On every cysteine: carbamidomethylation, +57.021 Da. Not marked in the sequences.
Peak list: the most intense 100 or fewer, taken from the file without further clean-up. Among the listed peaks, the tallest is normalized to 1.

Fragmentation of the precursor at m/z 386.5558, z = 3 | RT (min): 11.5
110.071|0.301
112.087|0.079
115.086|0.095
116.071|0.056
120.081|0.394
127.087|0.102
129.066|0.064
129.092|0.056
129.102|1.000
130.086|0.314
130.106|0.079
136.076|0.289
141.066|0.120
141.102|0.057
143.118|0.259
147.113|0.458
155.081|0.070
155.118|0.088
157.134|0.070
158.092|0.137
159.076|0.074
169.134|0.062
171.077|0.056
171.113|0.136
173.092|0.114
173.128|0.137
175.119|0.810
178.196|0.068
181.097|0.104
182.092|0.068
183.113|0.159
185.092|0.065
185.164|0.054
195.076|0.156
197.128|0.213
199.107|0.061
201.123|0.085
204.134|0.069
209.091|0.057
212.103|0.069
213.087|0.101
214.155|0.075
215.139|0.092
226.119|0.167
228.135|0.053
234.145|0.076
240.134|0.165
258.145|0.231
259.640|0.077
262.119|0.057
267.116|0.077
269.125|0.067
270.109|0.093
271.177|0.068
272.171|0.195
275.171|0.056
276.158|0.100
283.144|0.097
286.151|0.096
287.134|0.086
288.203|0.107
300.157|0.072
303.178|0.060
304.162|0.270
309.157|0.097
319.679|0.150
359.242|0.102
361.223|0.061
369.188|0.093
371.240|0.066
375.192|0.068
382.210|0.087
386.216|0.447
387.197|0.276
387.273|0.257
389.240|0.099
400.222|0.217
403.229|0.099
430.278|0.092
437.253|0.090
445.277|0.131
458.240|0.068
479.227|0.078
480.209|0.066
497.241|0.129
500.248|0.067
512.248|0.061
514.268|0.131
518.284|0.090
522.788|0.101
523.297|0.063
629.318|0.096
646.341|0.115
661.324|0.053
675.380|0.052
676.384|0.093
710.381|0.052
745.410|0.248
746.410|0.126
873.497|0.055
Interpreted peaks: y1+ +K 147.113; y2+ +E 276.158; y3+ +L 389.240; y4+ +E 518.284; y5+ +Q 646.341; y6+ +V 745.410; y7+ +K 873.497; y7++ 437.253; y9++ +GN 522.788; b2+ +LG 171.113; y1-H2O+ 129.102; y1-NH3+ 130.086; y2-H2O+ 258.145; y5-NH3+ 629.318; a2+ 143.118; y1-H2O+ isotope 130.106; y6+ isotope 746.410
ID: LGNKVQELEK
Confidence: very strong, 99%
Other possibilities: n/a
Formula: C50H88N14O17; Calculated monoisotopic mass: 1156.6452 Da; Error: +0.3 ppm; Intensity explained: 27%; Bonds covered: 9 of 9; Source protein: Syntaxin-4 (STX4, Q12846)

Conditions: Organism of origin: Homo sapiens. Recorded for this sample: strain: HEK-293T; material: cells; genotype: Flag empty vector; treatment: anti-Flag immunoprecipitation; time: 48 h after transfection; extract: Flag M2-agarose pull-down, SDS-PAGE. Protein cleavage by trypsin. Instrument: Orbitrap Fusion Lumos; fragmentation: HCD.